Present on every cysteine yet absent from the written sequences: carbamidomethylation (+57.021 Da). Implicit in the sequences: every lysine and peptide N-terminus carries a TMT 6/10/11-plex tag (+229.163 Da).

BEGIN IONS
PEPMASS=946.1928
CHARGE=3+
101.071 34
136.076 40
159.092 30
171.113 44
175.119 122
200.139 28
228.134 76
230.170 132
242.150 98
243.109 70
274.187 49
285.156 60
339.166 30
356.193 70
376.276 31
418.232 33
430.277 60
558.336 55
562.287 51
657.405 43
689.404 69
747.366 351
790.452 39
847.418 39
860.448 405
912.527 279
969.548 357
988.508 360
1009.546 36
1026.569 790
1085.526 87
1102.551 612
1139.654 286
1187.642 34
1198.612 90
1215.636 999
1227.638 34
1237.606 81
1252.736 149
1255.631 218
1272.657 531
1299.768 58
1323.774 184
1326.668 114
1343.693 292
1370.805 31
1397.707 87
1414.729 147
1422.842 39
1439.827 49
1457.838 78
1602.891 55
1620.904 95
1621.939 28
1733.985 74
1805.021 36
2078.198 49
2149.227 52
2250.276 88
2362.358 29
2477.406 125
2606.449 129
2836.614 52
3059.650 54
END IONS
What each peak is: 175.119 y1, 274.187 y2, 430.277 y4, 558.336 y5, 657.405 y6, 912.527 y9, 969.548 y10, 1026.569 y11, 1139.654 y12, 1252.736 y13, 1323.774 y14, 1422.842 y15, 1621.939 y18, 418.232 b2, 562.287 b4, 747.366 b6, 860.448 b7, 988.508 b8, 1102.551 b9, 1215.636 b10, 1272.657 b11, 1343.693 b12, 1414.729 b13, 1009.546 y11-NH3, 1085.526 b9-NH3, 1198.612 b10-NH3, 1255.631 b11-NH3, 1326.668 b12-NH3, 1397.707 b13-NH3, 1187.642 a10, 171.113 internal-LG, 200.139 internal-NL-CO, 228.134 internal-NL, 242.150 internal-QL, 243.109 internal-QN, 285.156 internal-NLG, 356.193 internal-LQN, 101.071 Imm-Q, 230.170 whole tag
Sequence: GMGSGQLQNLGAAVAILGGPGTVQGVVR, probability 99%
Mods: only the fixed ones
Elemental formula: C119[13C]4H211N36[15N]O37S
Calculated mass: 2835.5592 Da
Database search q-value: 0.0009
Organism: Homo sapiens
Observed mass: 2835.557 Da
Residues whose order the peaks leave open: G1-M2, G3-S4, G5-Q6, P20-T22, G25-V26

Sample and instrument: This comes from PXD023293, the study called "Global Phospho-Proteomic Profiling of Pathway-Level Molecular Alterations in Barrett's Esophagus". The sample originates from Homo sapiens. Protease: trypsin. Measurements were performed with Q Exactive HF-X as the instrument. Peaks come from MaxQuant's processed lists, in which most multiply charged fragments are given as 1+.